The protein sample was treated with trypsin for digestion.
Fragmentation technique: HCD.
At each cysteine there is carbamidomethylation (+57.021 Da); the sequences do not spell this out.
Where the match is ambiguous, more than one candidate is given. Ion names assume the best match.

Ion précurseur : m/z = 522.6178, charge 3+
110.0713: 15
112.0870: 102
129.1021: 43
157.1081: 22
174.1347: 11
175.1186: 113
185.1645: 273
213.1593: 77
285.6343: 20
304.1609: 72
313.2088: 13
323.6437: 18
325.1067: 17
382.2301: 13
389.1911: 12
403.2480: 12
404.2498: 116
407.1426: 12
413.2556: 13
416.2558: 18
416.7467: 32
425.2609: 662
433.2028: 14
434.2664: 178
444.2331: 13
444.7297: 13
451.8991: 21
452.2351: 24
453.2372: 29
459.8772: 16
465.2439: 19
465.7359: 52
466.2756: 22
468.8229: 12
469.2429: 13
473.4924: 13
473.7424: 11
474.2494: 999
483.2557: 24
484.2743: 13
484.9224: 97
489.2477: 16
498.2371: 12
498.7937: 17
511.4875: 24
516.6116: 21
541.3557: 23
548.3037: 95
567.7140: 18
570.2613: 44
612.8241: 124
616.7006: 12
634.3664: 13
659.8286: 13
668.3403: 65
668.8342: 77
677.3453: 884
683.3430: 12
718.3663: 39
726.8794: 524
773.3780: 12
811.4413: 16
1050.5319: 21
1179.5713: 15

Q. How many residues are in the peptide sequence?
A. A total of 12 residues.

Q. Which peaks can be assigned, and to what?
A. 175.1186 y_1; 304.1609 y_2; 433.2028 y_3; 570.2613 y_4; 285.6343 y_4^2; 683.3430 y_5; 811.4413 y_6; 484.2743 y_7^2; 548.3037 y_8^2; 612.8241 y_9^2; 677.3453 y_10^2; 451.8991 y_10^3; 726.8794 y_11^2; 484.9224 y_11^3; 213.1593 b_2; 498.7937 b_8^2; 157.1081 y_1-18; 668.3403 y_10-18^2; 668.8342 y_10-17^2; 718.3663 y_11-17^2; 453.2372 b_4-18; 185.1645 a_2; 516.6116 precursor-18^3; 110.0713 immonium H; 112.0870 immonium R-17; 452.2351 y_10^3+i

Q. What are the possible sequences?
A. {"IVEEQRKIHEER": 0.99}